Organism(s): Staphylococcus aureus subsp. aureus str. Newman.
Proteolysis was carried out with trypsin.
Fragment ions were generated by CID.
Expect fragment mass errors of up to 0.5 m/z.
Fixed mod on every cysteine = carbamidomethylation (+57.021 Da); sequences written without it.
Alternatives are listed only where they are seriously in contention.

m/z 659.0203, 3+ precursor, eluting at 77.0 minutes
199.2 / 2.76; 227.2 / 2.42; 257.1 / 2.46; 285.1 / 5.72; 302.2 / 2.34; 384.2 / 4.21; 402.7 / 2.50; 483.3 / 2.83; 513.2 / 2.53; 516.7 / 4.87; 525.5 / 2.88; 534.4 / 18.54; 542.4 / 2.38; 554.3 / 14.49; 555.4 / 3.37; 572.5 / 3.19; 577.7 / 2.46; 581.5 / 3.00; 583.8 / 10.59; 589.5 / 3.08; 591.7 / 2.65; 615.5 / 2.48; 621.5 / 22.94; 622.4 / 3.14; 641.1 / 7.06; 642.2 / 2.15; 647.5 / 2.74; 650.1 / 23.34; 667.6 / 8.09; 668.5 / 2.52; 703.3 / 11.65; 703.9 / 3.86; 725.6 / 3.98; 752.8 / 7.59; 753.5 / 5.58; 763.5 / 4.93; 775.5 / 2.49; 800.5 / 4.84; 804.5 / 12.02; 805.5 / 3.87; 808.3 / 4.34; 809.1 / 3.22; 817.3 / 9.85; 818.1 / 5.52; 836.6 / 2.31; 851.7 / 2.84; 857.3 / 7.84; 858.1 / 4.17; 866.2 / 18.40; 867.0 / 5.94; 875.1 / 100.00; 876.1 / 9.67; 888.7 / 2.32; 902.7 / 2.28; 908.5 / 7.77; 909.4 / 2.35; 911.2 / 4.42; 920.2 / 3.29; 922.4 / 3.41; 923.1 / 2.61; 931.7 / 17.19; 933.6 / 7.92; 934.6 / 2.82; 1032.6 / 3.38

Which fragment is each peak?
y9++ (534.4), y12++ (703.3), y14++ (817.3), y15++ (875.1), y15+++ (583.8), y16++ (931.7), y16+++ (621.5), b2 (227.2), b8 (908.5), y15-H2O++ (866.2), a2 (199.2), b8 iso1 (909.4)

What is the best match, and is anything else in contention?
ILDEVSK[+8.0142]DLNDK[+8.0142]YSPSK[+8.0142] - 0.99

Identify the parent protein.
Capsular polysaccharide type 5 biosynthesis protein cap5A (cap5A, P95695), residues 86 to 102.

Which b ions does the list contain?
b2 and b8.

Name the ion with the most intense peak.
mz=875.1; ion=y15++; description=the last 15 residues (DEVSKDLNDKYSPSK), charge 2+

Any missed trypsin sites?
No, none.